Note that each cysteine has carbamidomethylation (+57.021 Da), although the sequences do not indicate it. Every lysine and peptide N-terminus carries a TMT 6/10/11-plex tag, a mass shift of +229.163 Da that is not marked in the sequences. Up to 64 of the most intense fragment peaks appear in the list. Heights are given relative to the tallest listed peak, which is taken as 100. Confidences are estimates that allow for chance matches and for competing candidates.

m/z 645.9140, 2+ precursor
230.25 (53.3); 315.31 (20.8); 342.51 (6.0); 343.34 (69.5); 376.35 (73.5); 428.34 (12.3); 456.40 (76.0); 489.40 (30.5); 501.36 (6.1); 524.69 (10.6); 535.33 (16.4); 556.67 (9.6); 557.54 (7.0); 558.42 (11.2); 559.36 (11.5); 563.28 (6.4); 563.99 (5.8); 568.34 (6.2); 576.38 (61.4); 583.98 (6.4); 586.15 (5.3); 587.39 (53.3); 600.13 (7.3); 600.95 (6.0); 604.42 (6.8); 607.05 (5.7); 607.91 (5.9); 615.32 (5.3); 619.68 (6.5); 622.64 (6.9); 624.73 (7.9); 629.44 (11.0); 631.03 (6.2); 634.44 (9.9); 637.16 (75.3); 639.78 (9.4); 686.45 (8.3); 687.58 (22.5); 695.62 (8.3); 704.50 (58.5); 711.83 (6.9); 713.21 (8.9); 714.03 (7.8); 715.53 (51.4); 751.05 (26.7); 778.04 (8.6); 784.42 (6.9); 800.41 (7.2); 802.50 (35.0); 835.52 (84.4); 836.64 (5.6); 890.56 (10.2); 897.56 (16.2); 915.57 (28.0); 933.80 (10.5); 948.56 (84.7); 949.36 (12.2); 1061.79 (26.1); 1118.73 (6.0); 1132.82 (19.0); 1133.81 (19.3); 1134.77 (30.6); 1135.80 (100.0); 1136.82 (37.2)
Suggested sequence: LLMQSIK
Assignment confidence: 0.99
Next best: nothing close
Molecular formula: C53[13C]8H109N11[15N]2O14S
Theoretical neutral mass: 1289.8147 Da
Mass error: -1.0 ppm
Intensity explained: 60%
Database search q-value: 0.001
Neutral mass: 1289.813 Da
Order taken from the database: none
Marked peaks:
230.25 (53.3) <n/a>; 315.31 (20.8) <a1>; 342.51 (6.0) <n/a>; 343.34 (69.5) <b1>; 376.35 (73.5) <y1>; 428.34 (12.3) <a2>; 456.40 (76.0) <b2>; 489.40 (30.5) <y2>; 501.36 (6.1) <n/a>; 524.69 (10.6) <n/a>; 535.33 (16.4) <n/a>; 556.67 (9.6) <n/a>; 557.54 (7.0) <n/a>; 558.42 (11.2) <y3-H2O>; 559.36 (11.5) <a3 or y3-NH3>; 563.28 (6.4) <n/a>; 563.99 (5.8) <n/a>; 568.34 (6.2) <n/a>; 576.38 (61.4) <y3>; 583.98 (6.4) <n/a>; 586.15 (5.3) <n/a>; 587.39 (53.3) <b3>; 600.13 (7.3) <n/a>; 600.95 (6.0) <n/a>; 604.42 (6.8) <n/a>; 607.05 (5.7) <n/a>; 607.91 (5.9) <n/a>; 615.32 (5.3) <n/a>; 619.68 (6.5) <n/a>; 622.64 (6.9) <n/a>; 624.73 (7.9) <n/a>; 629.44 (11.0) <n/a>; 631.03 (6.2) <n/a>; 634.44 (9.9) <n/a>; 637.16 (75.3) <precursor-H2O++>; 639.78 (9.4) <n/a>; 686.45 (8.3) <y4-H2O>; 687.58 (22.5) <n/a>; 695.62 (8.3) <n/a>; 704.50 (58.5) <y4>; 711.83 (6.9) <n/a>; 713.21 (8.9) <n/a>; 714.03 (7.8) <n/a>; 715.53 (51.4) <b4>; 751.05 (26.7) <n/a>; 778.04 (8.6) <n/a>; 784.42 (6.9) <b5-H2O>; 800.41 (7.2) <n/a>; 802.50 (35.0) <b5>; 835.52 (84.4) <y5>; 836.64 (5.6) <y5 iso1>; 890.56 (10.2) <n/a>; 897.56 (16.2) <b6-H2O>; 915.57 (28.0) <b6>; 933.80 (10.5) <n/a>; 948.56 (84.7) <y6>; 949.36 (12.2) <y6 iso1>; 1061.79 (26.1) <n/a>; 1118.73 (6.0) <n/a>; 1132.82 (19.0) <n/a>; 1133.81 (19.3) <n/a>; 1134.77 (30.6) <n/a>; 1135.80 (100.0) <n/a>; 1136.82 (37.2) <n/a>

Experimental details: The sample material stems from Paratrimastix pyriformis. The sample: material: cells; tmt channels: differential centrifugation subcellular fractions (LOPIT). The peptides come from proteins digested with trypsin. Fragment spectra were generated by CID and measured on Orbitrap Fusion. Fragments were measured at unit resolution, so match them within 0.5 m/z.